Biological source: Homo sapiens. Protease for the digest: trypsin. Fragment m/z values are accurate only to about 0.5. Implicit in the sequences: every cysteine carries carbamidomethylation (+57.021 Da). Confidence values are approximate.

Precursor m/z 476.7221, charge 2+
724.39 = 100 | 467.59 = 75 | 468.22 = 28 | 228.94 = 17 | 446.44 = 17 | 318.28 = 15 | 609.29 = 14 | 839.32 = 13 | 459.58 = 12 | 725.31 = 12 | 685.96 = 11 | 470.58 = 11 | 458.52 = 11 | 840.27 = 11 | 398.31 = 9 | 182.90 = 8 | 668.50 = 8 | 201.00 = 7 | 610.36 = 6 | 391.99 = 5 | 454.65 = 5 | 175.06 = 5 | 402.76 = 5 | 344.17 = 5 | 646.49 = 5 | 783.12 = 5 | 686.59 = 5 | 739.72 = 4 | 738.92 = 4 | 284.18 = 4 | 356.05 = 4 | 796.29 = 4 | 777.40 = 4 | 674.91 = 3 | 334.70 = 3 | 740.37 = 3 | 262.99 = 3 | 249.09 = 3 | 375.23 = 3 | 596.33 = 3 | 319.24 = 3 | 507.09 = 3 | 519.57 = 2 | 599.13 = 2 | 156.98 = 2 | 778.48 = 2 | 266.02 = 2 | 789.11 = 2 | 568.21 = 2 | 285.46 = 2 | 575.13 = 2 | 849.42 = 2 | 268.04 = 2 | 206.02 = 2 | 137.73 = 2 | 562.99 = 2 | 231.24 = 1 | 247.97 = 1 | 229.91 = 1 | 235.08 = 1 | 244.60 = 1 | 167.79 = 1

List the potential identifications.
LDDYQE[Methyl]R 90%

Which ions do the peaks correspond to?
175.06: y(1); 318.28: y(2); 446.44: y(3); 609.29: y(4); 724.39: y(5); 839.32: y(6); 228.94: b(2); 344.17: b(3); 507.09: b(4); 201.00: a(2); 467.59: p-18^2+; 610.36: y(4) 13C; 725.31: y(5) 13C

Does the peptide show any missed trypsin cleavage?
None present.

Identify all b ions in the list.
b2, b3 and b4.

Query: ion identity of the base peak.
m/z 724.39 is y(5): the last 5 residues (DYQER), charge 1+.